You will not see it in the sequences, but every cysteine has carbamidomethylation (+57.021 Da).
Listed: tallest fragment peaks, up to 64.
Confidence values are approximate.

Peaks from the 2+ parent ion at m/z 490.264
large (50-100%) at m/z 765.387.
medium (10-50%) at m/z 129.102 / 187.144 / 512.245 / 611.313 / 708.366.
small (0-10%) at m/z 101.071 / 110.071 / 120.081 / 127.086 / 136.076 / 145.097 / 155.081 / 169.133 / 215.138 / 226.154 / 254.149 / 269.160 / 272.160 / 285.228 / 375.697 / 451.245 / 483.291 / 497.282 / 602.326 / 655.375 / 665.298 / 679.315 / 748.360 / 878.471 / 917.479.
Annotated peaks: y4 at 512.25 | y5 at 611.31 | y6 at 708.37 | y7 at 765.39 | y8 at 878.47 | b2 at 215.14 | b3 at 272.16 | y7-NH3 at 748.36 | b3-H2O at 254.15 | a2 at 187.14 | int(GP-CO) at 127.09 | int(GP) at 155.08 | immonium Y at 136.08
Possible identities: {"TLGPVSRSY": 0.99}
Molecular formula: C43H70N12O14
Calculated mass: 978.5134 Da
Intensity explained: 81%

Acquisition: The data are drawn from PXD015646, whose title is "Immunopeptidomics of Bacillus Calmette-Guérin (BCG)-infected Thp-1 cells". Sample conditions: organism: Homo sapiens infected with Mycobacterium bovis BCG; strain: THP-1; material: macrophage-like cells (PMA-differentiated); treatment: infection with BCG-GFP; extract: HLA class I-bound peptides (W6/32 immunoprecipitation); fraction: pooled even HPLC fractions. Digestion protocol: none (no protease). Tandem mass spectra were obtained on Orbitrap Fusion Lumos.